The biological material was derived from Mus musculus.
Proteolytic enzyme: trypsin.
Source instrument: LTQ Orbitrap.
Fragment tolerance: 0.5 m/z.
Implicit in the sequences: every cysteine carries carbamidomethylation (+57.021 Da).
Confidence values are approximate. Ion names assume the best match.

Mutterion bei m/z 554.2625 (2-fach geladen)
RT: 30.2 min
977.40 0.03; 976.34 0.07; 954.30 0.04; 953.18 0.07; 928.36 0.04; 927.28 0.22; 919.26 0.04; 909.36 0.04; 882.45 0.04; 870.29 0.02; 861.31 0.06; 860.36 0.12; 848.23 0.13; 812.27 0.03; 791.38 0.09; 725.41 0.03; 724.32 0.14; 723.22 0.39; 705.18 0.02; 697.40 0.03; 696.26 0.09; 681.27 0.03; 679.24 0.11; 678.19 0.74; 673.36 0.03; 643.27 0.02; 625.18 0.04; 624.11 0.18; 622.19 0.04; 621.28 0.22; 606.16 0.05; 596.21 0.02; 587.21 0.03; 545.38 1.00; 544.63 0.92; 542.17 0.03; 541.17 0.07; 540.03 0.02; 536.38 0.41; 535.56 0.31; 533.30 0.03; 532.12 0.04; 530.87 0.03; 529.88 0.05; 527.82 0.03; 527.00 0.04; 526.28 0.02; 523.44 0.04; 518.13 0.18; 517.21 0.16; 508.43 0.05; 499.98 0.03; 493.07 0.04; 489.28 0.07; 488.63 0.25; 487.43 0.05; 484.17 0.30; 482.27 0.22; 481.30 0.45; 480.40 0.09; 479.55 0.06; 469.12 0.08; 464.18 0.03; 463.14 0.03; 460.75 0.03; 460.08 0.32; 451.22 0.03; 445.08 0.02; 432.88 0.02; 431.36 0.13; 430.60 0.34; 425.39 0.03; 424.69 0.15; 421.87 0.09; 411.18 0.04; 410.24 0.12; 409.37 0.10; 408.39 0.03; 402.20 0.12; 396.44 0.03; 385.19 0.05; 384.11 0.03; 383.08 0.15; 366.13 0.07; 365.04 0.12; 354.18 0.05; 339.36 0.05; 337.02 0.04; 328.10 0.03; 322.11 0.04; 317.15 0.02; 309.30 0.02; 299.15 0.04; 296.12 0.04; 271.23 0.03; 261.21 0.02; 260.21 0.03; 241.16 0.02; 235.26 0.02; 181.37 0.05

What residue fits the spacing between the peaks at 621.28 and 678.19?
The two peaks differ by 56.91; this matches glycine (G), residue mass 57.02.

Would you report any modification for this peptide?
Yes, the peptide carries a heavy SILAC label on R11.

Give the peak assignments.
  296.12 y2
  484.17 y4
  621.28 y5
  678.19 y6
  791.38 y7
  848.23 y8
  424.69 y8²⁺
  460.08 y9²⁺
  976.34 y10
  488.63 y10²⁺
  317.15 b4
  624.11 b7
  681.27 b8
  812.27 b9
  927.28 b10
  410.24 y3-NH3
  299.15 b4-H2O
  469.12 b6-H2O
  606.16 b7-H2O
  909.36 b10-H2O
  545.38 precursor-H2O²⁺
  411.18 y3-NH3+i
  622.19 y5+i
  625.18 b7+i
  679.24 y6+i
  928.36 b10+i
  977.40 y10+i

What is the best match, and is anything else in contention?
#1 MGAGLGHGMDR[+6.0201] 0.99

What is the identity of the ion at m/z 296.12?
The ion y2 accounts for m/z 296.12: the last 2 residues (DR), charge 1+.

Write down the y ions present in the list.
y2, y4, y5, y6, y7, y8, y9 and y10.